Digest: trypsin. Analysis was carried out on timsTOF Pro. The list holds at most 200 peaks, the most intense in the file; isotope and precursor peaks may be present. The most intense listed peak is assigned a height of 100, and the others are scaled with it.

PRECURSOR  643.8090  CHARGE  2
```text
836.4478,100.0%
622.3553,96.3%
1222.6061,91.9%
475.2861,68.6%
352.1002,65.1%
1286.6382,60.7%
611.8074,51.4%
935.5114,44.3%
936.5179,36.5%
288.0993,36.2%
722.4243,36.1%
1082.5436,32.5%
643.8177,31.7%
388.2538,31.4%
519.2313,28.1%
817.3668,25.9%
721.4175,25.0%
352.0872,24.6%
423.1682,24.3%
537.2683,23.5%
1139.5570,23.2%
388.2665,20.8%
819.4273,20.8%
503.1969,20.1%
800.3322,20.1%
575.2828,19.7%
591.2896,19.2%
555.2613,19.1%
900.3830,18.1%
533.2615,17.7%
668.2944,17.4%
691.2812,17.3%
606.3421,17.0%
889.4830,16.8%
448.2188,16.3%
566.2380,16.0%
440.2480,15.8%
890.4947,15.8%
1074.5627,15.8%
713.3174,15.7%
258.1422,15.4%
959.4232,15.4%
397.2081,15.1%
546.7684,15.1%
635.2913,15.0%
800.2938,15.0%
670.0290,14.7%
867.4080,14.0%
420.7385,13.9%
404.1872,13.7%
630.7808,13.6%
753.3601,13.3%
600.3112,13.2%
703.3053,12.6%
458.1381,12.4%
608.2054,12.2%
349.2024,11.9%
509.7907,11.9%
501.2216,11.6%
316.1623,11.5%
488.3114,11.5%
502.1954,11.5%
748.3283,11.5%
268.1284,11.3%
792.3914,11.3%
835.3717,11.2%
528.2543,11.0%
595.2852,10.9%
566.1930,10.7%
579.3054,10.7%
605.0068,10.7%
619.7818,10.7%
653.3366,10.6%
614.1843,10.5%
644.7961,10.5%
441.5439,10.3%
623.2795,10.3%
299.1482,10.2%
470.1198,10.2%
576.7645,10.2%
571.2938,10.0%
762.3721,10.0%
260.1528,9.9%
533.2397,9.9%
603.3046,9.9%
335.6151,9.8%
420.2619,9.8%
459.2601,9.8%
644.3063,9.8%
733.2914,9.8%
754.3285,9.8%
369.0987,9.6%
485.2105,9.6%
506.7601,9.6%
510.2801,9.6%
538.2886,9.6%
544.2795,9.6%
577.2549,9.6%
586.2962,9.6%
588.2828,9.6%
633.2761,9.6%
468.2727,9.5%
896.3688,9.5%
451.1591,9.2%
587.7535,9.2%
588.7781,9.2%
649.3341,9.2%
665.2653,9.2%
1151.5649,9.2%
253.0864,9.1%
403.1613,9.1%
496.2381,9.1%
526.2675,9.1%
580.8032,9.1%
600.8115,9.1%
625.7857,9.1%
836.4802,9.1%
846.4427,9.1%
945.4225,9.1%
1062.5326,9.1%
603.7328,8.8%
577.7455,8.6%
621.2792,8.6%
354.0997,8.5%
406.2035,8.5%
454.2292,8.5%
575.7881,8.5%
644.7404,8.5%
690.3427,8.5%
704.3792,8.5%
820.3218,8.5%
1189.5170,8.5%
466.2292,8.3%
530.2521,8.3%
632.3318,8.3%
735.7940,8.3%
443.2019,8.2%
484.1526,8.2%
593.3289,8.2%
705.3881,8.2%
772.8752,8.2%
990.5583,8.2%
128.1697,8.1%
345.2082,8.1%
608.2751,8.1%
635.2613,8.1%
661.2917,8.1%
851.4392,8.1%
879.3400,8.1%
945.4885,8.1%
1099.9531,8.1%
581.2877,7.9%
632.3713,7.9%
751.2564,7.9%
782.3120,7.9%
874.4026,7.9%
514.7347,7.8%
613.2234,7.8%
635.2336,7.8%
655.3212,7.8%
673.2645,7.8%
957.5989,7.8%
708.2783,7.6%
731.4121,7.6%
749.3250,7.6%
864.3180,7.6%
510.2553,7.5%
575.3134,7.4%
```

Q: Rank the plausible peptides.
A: M[Oxidation]GM[Oxidation]VDVFSLQK 0.99

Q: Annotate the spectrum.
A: y2-NH3+ (258.1422) | b3-CH4SO+ (288.0993) | b3+ (352.1002) | y3+ (388.2538) | a4+ (423.1682) | b4+ (451.1591) | y8-H2O++ (459.2601) | y8++ (468.2727) | y4+ (475.2861) | b5-CH4SO+ (502.1954) | y9-NH3++ (533.2615) | b5+ (566.1930) | precursor-CH4SO++ (611.8074) | y5+ (622.3553) | precursor-NH3++ (635.2913) | b6+ (665.2653) | y6+ (721.4175) | b7-CH4SO+ (748.3283) | b7-CH4SO+ isotope (749.3250) | y7-NH3+ (819.4273) | y7+ (836.4478) | y8+ (935.5114) | y8+ isotope (936.5179) | y9+ (1082.5436) | y10+ (1139.5570)

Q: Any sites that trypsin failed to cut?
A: No site was missed.